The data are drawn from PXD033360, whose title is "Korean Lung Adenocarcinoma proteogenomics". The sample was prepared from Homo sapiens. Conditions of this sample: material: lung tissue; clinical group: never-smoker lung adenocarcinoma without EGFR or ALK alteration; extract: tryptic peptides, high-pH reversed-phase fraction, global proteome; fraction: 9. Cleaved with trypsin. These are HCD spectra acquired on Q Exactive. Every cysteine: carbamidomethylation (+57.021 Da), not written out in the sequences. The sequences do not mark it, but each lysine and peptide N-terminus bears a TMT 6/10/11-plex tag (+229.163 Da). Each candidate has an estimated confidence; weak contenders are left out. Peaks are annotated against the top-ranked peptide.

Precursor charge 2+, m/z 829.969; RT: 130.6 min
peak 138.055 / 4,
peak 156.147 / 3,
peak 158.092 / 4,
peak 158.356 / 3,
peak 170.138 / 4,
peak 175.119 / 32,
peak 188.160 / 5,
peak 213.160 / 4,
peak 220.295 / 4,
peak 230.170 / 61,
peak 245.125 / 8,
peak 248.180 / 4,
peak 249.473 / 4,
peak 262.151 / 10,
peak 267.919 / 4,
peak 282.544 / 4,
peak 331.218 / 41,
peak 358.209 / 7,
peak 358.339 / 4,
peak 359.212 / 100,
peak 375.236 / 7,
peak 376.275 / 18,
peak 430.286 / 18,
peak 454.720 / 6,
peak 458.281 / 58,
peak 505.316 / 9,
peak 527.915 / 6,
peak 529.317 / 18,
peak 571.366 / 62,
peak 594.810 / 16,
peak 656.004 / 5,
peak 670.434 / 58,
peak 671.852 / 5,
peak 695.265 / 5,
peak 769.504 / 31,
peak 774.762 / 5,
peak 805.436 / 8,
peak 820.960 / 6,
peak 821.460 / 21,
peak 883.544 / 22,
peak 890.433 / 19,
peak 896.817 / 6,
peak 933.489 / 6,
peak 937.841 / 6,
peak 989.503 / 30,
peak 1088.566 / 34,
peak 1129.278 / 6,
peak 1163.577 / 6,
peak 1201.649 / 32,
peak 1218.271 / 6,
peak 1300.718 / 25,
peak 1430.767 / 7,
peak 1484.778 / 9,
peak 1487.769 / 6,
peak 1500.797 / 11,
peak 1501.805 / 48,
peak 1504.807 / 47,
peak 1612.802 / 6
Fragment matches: {"y_1-NH3": 158.09, "y_1": 175.12, "VL internal": 213.16, "tag ion": 230.17, "y_2-NH3": 245.13, "y_2": 262.15, "a_1": 331.22, "y_3-NH3": 358.21, "b_1": 359.21, "y_3": 375.24, "a_2": 430.29, "b_2": 458.28, "b_3": 571.37, "b_4": 670.43, "b_5": 769.50, "p-H2O++": 820.96, "p-NH3++": 821.46, "b_6": 883.54, "y_8": 890.43, "y_9": 989.50, "y_10": 1088.57, "y_11": 1201.65, "y_12": 1300.72}
Assignment: EVLVVNSQGEISR, very strong
Modified residues: only the fixed ones
Calculated monoisotopic mass: 1657.9202 Da
Matched intensity: 69%
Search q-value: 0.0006
Species: Homo sapiens